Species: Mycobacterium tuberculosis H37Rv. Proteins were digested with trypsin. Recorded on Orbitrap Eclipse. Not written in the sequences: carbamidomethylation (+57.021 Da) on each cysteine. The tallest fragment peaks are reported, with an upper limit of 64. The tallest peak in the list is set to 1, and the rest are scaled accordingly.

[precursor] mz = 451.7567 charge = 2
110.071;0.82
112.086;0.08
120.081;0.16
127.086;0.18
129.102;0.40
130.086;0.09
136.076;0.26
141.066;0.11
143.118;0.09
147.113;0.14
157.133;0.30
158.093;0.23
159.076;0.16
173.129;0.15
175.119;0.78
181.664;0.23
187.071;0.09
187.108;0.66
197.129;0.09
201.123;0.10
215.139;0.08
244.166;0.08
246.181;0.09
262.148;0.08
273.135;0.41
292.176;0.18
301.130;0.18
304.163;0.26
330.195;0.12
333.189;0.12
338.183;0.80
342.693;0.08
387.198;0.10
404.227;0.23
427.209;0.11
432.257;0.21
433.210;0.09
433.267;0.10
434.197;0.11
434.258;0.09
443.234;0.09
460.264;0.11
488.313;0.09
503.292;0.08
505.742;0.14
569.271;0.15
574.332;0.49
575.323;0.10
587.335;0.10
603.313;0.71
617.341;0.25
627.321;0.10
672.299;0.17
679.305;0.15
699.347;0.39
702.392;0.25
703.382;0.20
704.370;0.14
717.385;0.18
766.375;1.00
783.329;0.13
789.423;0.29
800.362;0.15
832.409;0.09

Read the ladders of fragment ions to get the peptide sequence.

The precursor ion (m/z 451.7567, charge 2+) has a neutral mass of 901.499 Da.

Reading the y ions from the C-terminus, with water plus a proton (19.018) as the start:
y1 175.119: +156.101 = R
y2 262.148: +87.029 = S
y3 333.189: +71.041 = A
y4 404.227: +71.038 = A
y6 574.332: +170.105 = a mass that would fit A + V, or G + L/I
y7 702.392: +128.060 = Q
y8 789.423: +87.031 = S
Subtracting the last y ion from MH+: 113.08 = L/I

What the steps support is LSQ[170.105 Da]AASR; they leave the rest open. Read L as L or I.

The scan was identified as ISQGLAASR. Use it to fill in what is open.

GL accounts for the 170.105 gap (calc. 170.106).
Calculated mass 901.498 Da; observed 901.499 Da.

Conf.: secure, 99%
Peak annotations: 175.119: y1, 262.148: y2, 333.189: y3, 404.227: y4, 574.332: y6, 702.392: y7, 789.423: y8, 201.123: b2, 158.093: y1-NH3, 387.198: y4-NH3, 342.693: y7-H2O++, 173.129: a2, 112.086: imm R-NH3